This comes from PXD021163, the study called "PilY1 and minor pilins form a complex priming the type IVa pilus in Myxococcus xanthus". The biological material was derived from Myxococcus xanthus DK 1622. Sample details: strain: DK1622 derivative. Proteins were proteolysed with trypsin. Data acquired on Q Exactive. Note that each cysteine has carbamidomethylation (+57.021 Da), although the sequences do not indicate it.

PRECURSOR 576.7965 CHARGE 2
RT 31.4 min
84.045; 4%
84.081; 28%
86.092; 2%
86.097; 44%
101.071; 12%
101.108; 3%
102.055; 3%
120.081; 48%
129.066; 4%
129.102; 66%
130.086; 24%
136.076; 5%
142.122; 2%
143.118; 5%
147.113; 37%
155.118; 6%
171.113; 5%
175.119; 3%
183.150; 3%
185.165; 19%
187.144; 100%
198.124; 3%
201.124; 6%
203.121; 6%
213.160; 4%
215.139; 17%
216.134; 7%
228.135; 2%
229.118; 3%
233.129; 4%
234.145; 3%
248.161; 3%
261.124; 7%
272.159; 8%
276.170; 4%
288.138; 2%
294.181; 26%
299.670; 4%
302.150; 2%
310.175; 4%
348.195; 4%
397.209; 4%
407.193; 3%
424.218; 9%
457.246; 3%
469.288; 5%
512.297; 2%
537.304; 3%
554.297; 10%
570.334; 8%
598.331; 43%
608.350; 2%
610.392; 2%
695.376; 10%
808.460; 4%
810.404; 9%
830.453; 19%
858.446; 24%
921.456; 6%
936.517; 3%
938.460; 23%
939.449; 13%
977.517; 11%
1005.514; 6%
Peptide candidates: {"TLGADGTINYK": 0.99}
Mods: none; Monoisotopic mass: 1151.5823 Da; Intensity explained: 52%; Protein match: Oxidoreductase, zinc-binding dehydrogenase family (MXAN_2282, Q1DA20); Location: 202-212; Organism: Myxococcus xanthus; Observed mass: 1151.578 Da
Assignments: 147.113 [y1 +K]; 310.175 [y2 +Y]; 424.218 [y3 +N]; 537.304 [y4 +I]; 695.376 [y6 +GT]; 348.195 [y6²⁺]; 810.404 [y7 +D]; 938.460 [y9 +GA]; 215.139 [b2 +TL]; 272.159 [b3 +G]; 129.102 [y1-H2O]; 130.086 [y1-NH3]; 407.193 [y3-NH3]; 187.144 [a2]; 84.081 [imm K-NH3]; 86.097 [imm L/I]; 101.108 [imm K]; 136.076 [imm Y]
Apparently also in the isolation window: RIGAAEPYFK/2 at m/z 576.31, with 294.181 [y2]; 457.246 [y3]; 469.288 [b5]; 554.297 [y4]; 598.331 [b6]; 858.446 [b8]; 1005.514 [b9]